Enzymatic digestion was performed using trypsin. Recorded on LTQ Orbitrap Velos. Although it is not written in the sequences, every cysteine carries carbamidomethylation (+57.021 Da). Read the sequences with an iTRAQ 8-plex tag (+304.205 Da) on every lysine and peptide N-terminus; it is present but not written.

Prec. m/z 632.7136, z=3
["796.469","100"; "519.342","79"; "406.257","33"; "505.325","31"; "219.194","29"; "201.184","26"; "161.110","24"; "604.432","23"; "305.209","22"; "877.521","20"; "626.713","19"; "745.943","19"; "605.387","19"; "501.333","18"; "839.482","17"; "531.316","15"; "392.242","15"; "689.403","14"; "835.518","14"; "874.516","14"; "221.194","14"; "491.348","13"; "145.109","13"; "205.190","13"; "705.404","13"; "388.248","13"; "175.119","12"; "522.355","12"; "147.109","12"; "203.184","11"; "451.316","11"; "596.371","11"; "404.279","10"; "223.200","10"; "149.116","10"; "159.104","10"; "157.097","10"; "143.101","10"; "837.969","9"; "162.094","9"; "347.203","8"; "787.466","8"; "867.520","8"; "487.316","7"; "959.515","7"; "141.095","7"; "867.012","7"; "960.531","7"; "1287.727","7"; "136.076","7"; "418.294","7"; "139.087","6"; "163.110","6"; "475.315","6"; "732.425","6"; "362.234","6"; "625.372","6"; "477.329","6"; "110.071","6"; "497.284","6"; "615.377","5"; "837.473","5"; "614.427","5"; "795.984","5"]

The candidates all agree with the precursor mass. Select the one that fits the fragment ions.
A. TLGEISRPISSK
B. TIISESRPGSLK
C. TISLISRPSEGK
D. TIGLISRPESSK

Option A. Matched fragment ions of the b and y series: 10 for A, 5 for B, 5 for C and 6 for D.

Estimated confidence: 99%
Assignments: tag ion (305.21); b1 (406.26); y1 (451.32); y6-H2O 2+ (487.32); a2 (491.35); b2-H2O (501.33); b2 (519.34); b7 2+ (531.32); y8 2+ (596.37); y3 (625.37); p-H2O 3+ (626.71); y10 2+ (689.40); b4 (705.40); y11 2+ (745.94); y5 (835.52)